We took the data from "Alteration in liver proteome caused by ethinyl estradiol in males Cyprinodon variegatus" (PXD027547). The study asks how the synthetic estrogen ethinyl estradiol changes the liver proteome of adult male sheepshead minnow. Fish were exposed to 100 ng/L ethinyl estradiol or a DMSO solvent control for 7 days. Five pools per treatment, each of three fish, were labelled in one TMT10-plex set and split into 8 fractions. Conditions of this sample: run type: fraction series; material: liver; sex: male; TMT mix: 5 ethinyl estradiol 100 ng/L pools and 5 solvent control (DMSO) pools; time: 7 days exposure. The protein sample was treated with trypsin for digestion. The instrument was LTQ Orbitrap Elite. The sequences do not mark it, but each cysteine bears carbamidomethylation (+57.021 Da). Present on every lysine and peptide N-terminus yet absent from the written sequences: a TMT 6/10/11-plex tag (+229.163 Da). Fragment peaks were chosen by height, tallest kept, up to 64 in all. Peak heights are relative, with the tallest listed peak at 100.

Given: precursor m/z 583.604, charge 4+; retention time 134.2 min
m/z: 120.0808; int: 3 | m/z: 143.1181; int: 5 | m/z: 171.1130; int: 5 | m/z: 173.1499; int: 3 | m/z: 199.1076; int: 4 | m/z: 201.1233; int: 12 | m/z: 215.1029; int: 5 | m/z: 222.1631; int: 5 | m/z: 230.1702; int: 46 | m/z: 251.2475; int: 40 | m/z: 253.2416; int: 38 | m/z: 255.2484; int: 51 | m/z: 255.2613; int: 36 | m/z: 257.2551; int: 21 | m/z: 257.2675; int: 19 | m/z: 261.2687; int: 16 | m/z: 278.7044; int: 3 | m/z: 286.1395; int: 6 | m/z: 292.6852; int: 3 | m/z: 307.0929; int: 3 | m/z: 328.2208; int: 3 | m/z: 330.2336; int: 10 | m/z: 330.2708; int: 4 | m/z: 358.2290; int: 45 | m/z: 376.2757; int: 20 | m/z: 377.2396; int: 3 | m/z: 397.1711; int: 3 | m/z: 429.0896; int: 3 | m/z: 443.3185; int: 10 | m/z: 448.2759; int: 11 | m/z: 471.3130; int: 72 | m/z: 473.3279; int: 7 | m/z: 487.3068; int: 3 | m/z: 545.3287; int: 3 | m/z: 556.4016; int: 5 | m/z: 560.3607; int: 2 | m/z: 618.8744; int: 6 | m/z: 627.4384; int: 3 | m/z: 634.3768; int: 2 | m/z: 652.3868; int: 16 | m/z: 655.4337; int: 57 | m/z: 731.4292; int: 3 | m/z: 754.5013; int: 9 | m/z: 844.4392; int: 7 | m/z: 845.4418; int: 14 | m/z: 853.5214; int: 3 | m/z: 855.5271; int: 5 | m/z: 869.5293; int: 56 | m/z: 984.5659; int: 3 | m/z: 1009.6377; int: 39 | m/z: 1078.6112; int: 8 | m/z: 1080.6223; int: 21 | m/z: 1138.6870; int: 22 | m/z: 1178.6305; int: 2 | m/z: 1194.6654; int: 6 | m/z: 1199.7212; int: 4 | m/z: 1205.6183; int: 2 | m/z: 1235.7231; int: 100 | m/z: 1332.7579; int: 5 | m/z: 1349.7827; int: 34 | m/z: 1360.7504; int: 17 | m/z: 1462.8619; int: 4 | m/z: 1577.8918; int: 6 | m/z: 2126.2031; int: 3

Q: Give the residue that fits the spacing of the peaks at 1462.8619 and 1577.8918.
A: Spacing 115.0299 -> aspartate (D), residue mass 115.0269.

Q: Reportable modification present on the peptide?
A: Negative.

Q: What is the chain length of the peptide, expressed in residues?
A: It has 14 residues.

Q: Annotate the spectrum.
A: 120.0808 [imm(F)], 143.1181 [internal AV-CO], 171.1130 [internal AV], 215.1029 [internal VD], 230.1702 [cleaved tag], 286.1395 [internal AVD], 330.2336 [a1], 358.2290 [b1], 376.2757 [y1], 443.3185 [a2], 471.3130 [b2], 487.3068 [y2-H2O], 556.4016 [a3], 627.4384 [a4], 634.3768 [y3-H2O], 652.3868 [y3], 655.4337 [b4], 731.4292 [internal PEKF], 754.5013 [b5], 869.5293 [b6], 1009.6377 [y4], 1138.6870 [y5], 1332.7579 [y7-NH3], 1349.7827 [y7], 1462.8619 [y8], 1577.8918 [y9]

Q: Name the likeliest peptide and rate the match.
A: QIIAVDINPEKFEK (very high)

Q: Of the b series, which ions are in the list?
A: b1, b2, b4, b5 and b6.

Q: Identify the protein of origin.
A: Alcohol dehydrogenase 1-like (A0A3Q2GMJ4), residues 219 to 232.